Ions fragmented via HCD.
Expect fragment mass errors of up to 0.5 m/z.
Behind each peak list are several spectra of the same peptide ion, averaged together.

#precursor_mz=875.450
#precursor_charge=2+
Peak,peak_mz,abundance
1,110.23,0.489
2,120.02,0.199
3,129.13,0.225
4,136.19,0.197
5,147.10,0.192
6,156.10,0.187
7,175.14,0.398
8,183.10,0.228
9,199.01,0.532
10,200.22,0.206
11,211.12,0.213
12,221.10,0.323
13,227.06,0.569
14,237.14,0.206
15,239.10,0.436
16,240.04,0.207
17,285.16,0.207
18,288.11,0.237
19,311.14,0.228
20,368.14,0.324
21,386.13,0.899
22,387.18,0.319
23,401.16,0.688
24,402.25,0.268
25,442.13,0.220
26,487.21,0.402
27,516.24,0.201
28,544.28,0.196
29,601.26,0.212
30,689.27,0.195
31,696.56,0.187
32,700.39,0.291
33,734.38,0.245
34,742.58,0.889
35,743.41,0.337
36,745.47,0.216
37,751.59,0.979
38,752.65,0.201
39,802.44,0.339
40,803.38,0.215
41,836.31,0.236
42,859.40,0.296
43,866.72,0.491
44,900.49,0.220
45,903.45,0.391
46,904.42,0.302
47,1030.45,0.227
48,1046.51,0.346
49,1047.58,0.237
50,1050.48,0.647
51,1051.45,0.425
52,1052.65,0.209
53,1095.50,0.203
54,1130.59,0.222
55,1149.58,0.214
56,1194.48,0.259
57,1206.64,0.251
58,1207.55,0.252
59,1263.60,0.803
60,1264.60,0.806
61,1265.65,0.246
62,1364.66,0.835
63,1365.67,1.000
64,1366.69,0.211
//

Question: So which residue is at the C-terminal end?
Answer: The residue is arginine (R).

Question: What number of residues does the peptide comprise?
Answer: Its length is 17 residues.

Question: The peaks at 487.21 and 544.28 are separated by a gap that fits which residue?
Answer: The gap comes to 57.07. The residue that fits is glycine (G), residue mass 57.02.

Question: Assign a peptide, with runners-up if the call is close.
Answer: TFHTGGVFTGGTADLIR
Certainty: 0.99

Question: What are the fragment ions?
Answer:
120.02 → Imm-F
175.14 → y1
221.10 → a2
288.11 → y2
368.14 → b3-H2O
386.13 → b3
387.18 → b3 iso1
401.16 → y3
487.21 → b4
516.24 → y4
544.28 → b5
601.26 → b6
700.39 → b7
745.47 → y7
751.59 → y15++
802.44 → y8
803.38 → y8 iso1
866.72 → parent-H2O++
903.45 → y9
1050.48 → y10
1051.45 → y10 iso1
1149.58 → y11
1206.64 → y12
1263.60 → y13
1364.66 → y14

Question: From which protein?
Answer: DNA-directed RNA polymerase subunit beta'' (rpoC2, P16025), residues 342 to 358.

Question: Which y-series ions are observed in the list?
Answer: y1, y2, y3, y4, y7, y8, y9, y10, y11, y12, y13, y14 and y15.